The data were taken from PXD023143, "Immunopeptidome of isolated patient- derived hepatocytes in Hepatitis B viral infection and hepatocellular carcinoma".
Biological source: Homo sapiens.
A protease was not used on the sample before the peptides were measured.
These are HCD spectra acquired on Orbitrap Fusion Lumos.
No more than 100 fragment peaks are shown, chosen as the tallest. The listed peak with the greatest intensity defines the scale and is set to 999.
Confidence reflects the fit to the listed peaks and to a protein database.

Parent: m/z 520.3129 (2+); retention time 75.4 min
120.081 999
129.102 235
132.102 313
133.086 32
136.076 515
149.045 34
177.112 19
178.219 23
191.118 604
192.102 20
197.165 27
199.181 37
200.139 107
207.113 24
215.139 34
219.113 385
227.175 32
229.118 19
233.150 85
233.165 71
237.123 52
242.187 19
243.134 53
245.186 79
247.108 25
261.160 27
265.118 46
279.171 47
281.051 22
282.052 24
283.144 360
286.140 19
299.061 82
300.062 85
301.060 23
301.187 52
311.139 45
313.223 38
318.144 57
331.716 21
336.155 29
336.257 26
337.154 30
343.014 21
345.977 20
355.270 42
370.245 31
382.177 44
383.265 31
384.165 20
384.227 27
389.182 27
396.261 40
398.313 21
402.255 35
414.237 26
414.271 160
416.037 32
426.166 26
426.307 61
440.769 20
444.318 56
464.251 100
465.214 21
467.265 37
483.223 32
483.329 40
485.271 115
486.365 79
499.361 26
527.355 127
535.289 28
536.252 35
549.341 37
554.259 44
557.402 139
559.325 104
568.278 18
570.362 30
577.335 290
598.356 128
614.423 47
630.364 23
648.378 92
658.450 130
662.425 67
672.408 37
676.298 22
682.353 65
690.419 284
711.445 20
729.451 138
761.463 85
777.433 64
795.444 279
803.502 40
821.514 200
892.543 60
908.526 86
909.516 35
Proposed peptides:
1. FAYTAKLIL - about even
2. FAYTAKLLL - about even
Observed mass: 1038.611 Da
Labelled peaks, assuming the first:
| m/z | ion |
|---|---|
| 120.081 | immonium F |
| 132.102 | y1 |
| 136.076 | immonium Y |
| 191.118 | a2 |
| 200.139 | internal AK |
| 219.113 | b2 |
| 227.175 | y2-H2O |
| 237.123 | internal YT-CO |
| 242.187 | internal KL |
| 245.186 | y2 |
| 247.108 | internal YT-H2O |
| 265.118 | internal YT |
| 301.187 | internal TAK |
| 313.223 | internal AKL |
| 318.144 | internal AYT-H2O |
| 336.155 | internal AYT |
| 355.270 | internal KLI |
| 382.177 | b3 |
| 402.255 | y7-H2O^2 |
| 414.271 | internal TAKL |
| 426.307 | internal AKLI |
| 464.251 | internal YTAK |
| 465.214 | b4-H2O |
| 483.223 | b4 |
| 486.365 | y4 |
| 536.252 | b5-H2O |
| 554.259 | b5 |
| 557.402 | y5 |
| 658.450 | y6 |
| 682.353 | b6 |
| 777.433 | b7-H2O |
| 795.444 | b7 |
| 803.502 | y7-H2O |
| 821.514 | y7 |
| 892.543 | y8 |
| 908.526 | b8 |